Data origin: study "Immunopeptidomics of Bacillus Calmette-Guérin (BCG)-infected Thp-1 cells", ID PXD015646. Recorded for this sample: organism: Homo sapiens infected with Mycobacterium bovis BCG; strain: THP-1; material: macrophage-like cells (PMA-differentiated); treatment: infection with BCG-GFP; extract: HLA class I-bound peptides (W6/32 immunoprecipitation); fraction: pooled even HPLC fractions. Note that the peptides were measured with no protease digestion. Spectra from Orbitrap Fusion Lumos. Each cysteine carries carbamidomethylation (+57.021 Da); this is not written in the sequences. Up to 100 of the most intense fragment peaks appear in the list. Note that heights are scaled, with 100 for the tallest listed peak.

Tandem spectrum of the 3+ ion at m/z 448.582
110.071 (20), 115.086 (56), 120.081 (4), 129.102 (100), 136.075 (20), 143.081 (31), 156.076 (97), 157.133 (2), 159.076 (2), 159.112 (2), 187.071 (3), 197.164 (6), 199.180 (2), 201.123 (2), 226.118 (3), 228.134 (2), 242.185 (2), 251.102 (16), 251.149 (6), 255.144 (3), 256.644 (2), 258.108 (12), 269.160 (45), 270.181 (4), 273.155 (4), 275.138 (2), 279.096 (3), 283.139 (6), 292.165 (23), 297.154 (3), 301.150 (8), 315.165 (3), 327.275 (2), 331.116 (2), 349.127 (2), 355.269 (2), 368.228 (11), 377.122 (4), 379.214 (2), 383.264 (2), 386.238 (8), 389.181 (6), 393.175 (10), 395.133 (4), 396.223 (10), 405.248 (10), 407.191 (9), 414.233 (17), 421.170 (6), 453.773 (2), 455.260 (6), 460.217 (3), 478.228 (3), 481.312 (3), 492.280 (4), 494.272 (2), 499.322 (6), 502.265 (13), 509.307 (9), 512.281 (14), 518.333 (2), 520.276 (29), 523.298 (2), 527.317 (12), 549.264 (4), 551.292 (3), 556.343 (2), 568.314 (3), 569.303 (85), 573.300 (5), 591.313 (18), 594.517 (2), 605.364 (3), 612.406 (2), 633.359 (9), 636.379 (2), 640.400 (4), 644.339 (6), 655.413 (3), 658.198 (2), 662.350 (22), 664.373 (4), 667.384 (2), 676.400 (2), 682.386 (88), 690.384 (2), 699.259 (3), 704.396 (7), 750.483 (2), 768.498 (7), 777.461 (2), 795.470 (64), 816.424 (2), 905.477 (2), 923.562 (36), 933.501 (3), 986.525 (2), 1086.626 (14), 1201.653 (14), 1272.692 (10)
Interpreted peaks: 156.076 -> y1, 269.160 -> y2, 368.228 -> y3, 455.260 -> y4, 228.134 -> y4(2+), 512.281 -> y5, 256.644 -> y5(2+), 569.303 -> y6, 682.386 -> y7, 795.470 -> y8, 923.562 -> y9, 1086.626 -> y10, 1201.653 -> y11, 1272.692 -> y12, 143.081 -> b2, 258.108 -> b3, 421.170 -> b4, 549.264 -> b5, 275.138 -> b5(2+), 662.350 -> b6, 251.149 -> y2-H2O, 494.272 -> y5-H2O, 551.292 -> y6-H2O, 664.373 -> y7-H2O, 777.461 -> y8-H2O, 453.773 -> y9-NH3(2+), 644.339 -> b6-H2O, 379.214 -> b7-H2O(2+), 115.086 -> a2, 393.175 -> a4, 159.076 -> internal AD-CO, 187.071 -> internal AD, 242.185 -> internal KI, 251.102 -> internal DY-CO, 279.096 -> internal DY, 292.165 -> internal YK, 301.150 -> internal GGSV, 315.165 -> internal LGGS, 355.269 -> internal KIL, 405.248 -> internal YKI, 407.191 -> internal DYK, 478.228 -> internal ADYK, 518.333 -> internal YKIL, 520.276 -> internal DYKI, 110.071 -> H immonium, 136.075 -> Y immonium
Putative peptide: AADYKILGGSVLH - secure
Mods: none
Formula: C61H98N16O18
Share of listed intensity explained: 71%
Bond coverage: 12 of 12
Source protein: Ubiquitin-like protein NEDD8 (NEDD8, Q15843)
Residues: 56-68